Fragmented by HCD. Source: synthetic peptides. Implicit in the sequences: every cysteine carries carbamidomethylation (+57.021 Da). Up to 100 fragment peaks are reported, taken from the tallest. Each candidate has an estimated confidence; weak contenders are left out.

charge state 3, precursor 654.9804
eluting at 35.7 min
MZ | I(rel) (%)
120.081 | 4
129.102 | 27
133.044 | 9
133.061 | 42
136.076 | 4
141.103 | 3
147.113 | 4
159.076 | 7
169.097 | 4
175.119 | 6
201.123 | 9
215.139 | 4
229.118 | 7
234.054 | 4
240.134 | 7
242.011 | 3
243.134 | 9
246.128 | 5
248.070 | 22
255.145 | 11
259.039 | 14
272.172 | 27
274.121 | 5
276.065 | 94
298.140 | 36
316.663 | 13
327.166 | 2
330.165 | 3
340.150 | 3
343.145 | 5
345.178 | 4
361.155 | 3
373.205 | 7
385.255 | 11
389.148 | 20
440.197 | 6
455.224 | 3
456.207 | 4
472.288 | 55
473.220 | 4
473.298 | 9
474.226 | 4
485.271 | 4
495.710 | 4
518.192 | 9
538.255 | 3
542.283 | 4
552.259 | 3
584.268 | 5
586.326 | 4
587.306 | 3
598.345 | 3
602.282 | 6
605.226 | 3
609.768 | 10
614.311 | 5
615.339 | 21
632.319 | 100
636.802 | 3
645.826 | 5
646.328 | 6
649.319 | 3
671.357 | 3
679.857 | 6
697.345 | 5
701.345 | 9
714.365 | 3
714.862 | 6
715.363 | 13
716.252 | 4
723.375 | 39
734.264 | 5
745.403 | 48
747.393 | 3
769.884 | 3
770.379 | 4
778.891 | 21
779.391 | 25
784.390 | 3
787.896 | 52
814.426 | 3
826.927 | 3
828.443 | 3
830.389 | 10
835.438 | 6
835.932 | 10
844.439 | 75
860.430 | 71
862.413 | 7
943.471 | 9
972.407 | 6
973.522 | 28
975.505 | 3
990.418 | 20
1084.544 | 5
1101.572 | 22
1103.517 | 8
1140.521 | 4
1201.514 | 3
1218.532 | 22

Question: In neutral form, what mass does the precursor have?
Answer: 1961.919 Da, found by subtracting 1.00728 from the m/z and multiplying the difference by 3.

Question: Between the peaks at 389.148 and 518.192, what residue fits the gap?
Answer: It works out to 129.044, which fits glutamate (E) (residue mass 129.043).

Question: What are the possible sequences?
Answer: DCLESEKQIDICSLPR [confident]

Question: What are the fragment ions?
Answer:
ion	m/z
y1	175.119
y2	272.172
y3	385.255
y4	472.288
y5	632.319
y5^2	316.663
y6	745.403
y6^2	373.205
y7	860.430
y8	973.522
y9	1101.572
y10^2	615.339
y11^2	679.857
y12^2	723.375
y13^2	787.896
y14^2	844.439
b2	276.065
b3	389.148
b4	518.192
b5	605.226
b6	734.264
b8	990.418
b8^2	495.710
b9^2	552.259
b10	1218.532
b10^2	609.768
y2-NH3	255.145
y5-H2O	614.311
y9-NH3	1084.544
y9-H2O^2	542.283
y12-H2O^2	714.365
y12-NH3^2	714.862
y13-H2O^2	778.891
y14-H2O^2	835.438
y14-NH3^2	835.932
b6-H2O	716.252
b8-H2O	972.407
b10-NH3	1201.514
a2	248.070
a3	361.155
internal-SL	201.123
internal-LE-CO	215.139
internal-ID	229.118
internal-LE	243.134
internal-CL-CO	246.128
internal-CL	274.121
internal-SEK-H2O	327.166
internal-LES	330.165
internal-SEK	345.178
internal-KQID	485.271
immonium C(cam)	133.044
y13-H2O^2 iso1	779.391

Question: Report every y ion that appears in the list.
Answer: y1, y2, y3, y4, y5, y6, y7, y8, y9, y10, y11, y12, y13 and y14.